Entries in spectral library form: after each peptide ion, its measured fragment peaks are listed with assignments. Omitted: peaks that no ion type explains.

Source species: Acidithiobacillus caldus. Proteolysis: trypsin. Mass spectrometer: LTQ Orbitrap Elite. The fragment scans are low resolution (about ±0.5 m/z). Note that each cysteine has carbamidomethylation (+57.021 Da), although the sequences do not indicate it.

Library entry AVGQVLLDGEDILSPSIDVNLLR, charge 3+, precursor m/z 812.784
271.22 2 y_2-NH3
288.13 3 y_2
455.24 6 b_5
513.84 64 y_9++
515.36 14 y_4
557.33 29 y_10++
568.31 9 b_6
662.38 26 b_13++
681.50 11 b_7
705.91 47 b_14++
729.46 34 y_6
792.41 15 y_14++
842.54 16 y_7
929.57 19 y_8
964.47 19 b_10-H2O
1026.64 100 y_9
1027.64 38 y_9 M+1
1032.06 11 y_19-H2O++
1075.13 22 b_21++
1097.58 16 b_11
1113.67 26 y_10
1114.63 14 y_10 M+1
1131.63 15 b_22++
1183.57 9 y_22++
1210.65 35 b_12
1211.65 15 b_12 M+1
1226.72 3 y_11
1227.64 3 y_11 M+1
1305.73 2 b_13-H2O
1323.75 23 b_13
1392.81 7 b_14-H2O
1410.78 27 b_14
1411.81 16 b_14 M+1
Estimated confidence: very strong

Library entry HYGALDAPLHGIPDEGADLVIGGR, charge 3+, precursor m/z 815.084
301.10 11 b_2
340.14 2 b_3-H2O
358.18 2 b_3
402.27 3 y_4
429.21 2 b_4
501.33 3 y_5
538.34 13 b_10++
542.32 4 b_5
566.79 38 b_11++
614.43 8 y_6
623.38 35 b_12++
657.35 19 b_6
753.45 8 y_15++
797.45 10 a_8
857.55 8 y_9
894.02 17 y_18++
938.55 15 b_9
951.53 8 y_19++
986.55 12 y_10
1021.56 5 b_20++
1044.05 5 y_21++
1072.11 41 y_22++
1153.64 17 y_23++
1198.68 100 y_12
1199.66 33 y_12 M+1
1245.64 5 b_12
1246.75 3 b_12 M+1
1311.69 1 y_13
1368.72 14 y_14
1369.69 5 y_14 M+1
Estimated confidence: very strong

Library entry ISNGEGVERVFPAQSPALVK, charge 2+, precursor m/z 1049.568
510.30 4 y_5-NH3
527.39 19 y_5
528.38 3 y_5 M+1
596.33 4 y_6-H2O
614.40 16 y_6
657.33 12 b_7
786.45 4 b_8
799.45 17 y_15++
892.56 11 y_9-H2O or y_17++
910.55 62 y_9
911.54 30 y_9 M+1
942.53 13 b_9
1013.59 9 a_10
1156.64 2 y_11
1160.62 14 a_11
1171.54 4 b_11-NH3
1188.61 100 b_11
1285.55 6 b_12
1286.72 3 b_12 M+1
1295.81 3 y_12-NH3
1356.65 13 b_13
1357.66 10 b_13 M+1
1424.88 3 y_13-NH3
1425.79 3 y_13-NH3 M+1
1484.74 30 b_14
1485.73 19 b_14 M+1
1553.67 7 b_15-H2O
1571.76 30 b_15
1597.94 4 y_15
1739.78 6 b_17
1740.90 5 b_17 M+1
Estimated confidence: very strong

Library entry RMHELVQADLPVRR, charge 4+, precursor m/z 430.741
175.13 3 y_1
260.17 29 a_2
277.64 5 b_4++
320.72 100 y_5++
334.18 20 b_5++
412.30 8 y_3-H2O
413.76 13 y_7++
447.77 11 b_7++
477.82 33 y_8++
527.34 21 y_4 or y_9++
540.81 85 b_9++
648.38 4 y_11++
667.41 11 b_5
668.37 2 b_5 M+1
766.44 4 b_6
767.50 2 b_6 M+1
Estimated confidence: very strong

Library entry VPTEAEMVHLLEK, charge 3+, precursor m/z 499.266
169.05 2 a_2
197.03 5 b_2
320.14 2 y_5++
389.30 3 y_3
466.23 100 y_12+++
535.29 7 y_9++
599.80 4 y_10++
639.40 6 y_5
641.35 9 y_11-H2O++
650.34 65 y_11++
675.38 9 b_12++
698.86 42 y_12++
738.44 2 y_6
758.31 2 b_7
857.46 2 b_8
Estimated confidence: very strong